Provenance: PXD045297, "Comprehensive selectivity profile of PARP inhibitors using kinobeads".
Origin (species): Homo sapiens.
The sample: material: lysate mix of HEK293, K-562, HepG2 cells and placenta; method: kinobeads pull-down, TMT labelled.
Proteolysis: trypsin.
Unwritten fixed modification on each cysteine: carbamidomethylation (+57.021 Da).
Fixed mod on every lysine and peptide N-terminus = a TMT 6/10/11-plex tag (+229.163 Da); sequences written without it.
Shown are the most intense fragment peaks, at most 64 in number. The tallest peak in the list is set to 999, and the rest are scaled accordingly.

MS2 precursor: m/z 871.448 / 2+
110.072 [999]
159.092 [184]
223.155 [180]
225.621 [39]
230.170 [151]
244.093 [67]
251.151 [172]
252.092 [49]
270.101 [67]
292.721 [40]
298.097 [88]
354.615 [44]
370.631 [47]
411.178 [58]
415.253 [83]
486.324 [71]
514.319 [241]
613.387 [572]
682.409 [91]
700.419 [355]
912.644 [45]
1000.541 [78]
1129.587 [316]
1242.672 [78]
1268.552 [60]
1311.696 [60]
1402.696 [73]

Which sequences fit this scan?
{"ANVVSWNELCHIA": 0.99}

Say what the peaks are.
415.253 -> b2; 514.319 -> b3; 613.387 -> b4; 700.419 -> b5; 1000.541 -> b7; 1129.587 -> b8; 1242.672 -> b9; 1402.696 -> b10; 682.409 -> b5-H2O; 486.324 -> a3; 223.155 -> internal-HI-CO; 244.093 -> internal-NE; 251.151 -> internal-HI; 270.101 -> internal-CH-CO; 298.097 -> internal-CH; 411.178 -> internal-LCH; 110.072 -> H immonium; 159.092 -> W immonium; 230.170 -> whole tag